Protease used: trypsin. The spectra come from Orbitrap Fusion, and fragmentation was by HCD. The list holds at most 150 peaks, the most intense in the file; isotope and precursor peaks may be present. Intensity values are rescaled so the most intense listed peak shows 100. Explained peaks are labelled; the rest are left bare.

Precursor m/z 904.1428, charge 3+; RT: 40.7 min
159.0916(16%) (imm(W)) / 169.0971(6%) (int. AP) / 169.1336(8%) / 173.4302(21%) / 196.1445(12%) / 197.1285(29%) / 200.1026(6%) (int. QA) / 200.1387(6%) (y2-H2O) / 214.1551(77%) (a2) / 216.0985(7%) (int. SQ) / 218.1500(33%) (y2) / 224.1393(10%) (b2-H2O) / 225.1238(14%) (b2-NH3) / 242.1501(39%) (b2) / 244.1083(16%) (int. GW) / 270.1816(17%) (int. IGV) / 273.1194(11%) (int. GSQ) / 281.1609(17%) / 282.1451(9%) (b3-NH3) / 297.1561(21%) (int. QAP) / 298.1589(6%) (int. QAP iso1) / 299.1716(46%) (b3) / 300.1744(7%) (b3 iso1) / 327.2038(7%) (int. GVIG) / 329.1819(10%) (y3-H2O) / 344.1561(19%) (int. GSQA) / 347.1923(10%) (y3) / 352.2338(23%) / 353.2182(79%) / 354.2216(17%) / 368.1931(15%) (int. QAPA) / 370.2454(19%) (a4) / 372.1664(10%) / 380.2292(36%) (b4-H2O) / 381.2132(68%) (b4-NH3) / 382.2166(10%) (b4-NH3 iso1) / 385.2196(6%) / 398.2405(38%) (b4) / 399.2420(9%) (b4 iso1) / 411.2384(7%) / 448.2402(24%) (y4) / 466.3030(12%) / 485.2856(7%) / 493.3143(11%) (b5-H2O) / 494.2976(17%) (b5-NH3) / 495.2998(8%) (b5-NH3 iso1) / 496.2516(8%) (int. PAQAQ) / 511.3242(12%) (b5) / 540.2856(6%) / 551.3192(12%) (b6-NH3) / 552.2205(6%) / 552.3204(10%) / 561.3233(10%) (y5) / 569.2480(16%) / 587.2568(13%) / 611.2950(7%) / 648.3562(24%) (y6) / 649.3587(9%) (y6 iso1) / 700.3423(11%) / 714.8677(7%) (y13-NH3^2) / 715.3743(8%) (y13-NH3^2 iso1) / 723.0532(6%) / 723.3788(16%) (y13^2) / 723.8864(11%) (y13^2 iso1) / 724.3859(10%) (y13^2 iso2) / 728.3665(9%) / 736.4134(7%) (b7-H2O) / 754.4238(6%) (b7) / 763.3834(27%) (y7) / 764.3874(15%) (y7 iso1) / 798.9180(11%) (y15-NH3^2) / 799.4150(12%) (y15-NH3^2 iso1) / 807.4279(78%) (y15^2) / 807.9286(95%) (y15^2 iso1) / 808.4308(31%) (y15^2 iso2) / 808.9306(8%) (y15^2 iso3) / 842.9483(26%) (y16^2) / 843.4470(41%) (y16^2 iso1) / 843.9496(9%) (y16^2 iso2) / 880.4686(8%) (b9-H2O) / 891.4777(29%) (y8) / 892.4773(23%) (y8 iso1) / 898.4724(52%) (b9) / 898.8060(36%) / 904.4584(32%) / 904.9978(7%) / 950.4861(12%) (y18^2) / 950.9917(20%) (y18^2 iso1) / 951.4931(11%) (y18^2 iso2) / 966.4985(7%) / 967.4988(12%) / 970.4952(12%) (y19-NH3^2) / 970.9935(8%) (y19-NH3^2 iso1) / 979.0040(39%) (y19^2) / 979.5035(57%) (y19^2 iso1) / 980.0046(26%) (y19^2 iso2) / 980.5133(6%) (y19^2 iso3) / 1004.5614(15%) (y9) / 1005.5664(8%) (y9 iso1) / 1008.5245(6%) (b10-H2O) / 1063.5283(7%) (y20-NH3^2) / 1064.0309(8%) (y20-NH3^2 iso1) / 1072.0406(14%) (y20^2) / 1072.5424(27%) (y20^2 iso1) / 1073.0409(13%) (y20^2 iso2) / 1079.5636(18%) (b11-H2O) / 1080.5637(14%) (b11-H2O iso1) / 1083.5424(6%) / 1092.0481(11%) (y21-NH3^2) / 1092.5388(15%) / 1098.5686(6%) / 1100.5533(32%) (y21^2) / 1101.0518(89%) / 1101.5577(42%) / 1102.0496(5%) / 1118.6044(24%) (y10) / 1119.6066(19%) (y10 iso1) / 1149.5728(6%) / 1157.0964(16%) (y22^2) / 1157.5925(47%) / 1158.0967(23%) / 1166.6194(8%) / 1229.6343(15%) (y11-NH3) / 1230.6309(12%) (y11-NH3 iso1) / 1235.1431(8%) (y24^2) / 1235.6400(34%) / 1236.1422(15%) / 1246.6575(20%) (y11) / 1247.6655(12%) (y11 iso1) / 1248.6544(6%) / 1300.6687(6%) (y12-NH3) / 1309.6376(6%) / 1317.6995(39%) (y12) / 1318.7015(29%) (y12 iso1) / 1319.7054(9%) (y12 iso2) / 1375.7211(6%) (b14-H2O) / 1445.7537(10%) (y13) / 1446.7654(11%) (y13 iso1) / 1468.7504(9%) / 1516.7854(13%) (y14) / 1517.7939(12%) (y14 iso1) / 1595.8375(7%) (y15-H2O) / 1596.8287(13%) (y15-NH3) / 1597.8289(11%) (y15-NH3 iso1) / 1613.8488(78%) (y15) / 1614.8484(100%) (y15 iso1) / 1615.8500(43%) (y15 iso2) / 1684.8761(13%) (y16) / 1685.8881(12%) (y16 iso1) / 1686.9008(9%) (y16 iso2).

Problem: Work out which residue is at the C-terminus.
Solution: Lysine [K].

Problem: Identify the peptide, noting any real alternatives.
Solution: QIGVIGWGSQAPAQAQNLKDSLTEAK (0.99)

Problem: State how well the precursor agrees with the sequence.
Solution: The error is -0.7 ppm, given a calculated m/z of 904.1435.

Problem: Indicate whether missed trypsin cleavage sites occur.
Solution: It contains 1, located after K19.

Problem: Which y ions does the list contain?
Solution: y2, y3, y4, y5, y6, y7, y8, y9, y10, y11, y12, y13, y14, y15, y16, y18, y19, y20, y21, y22 and y24.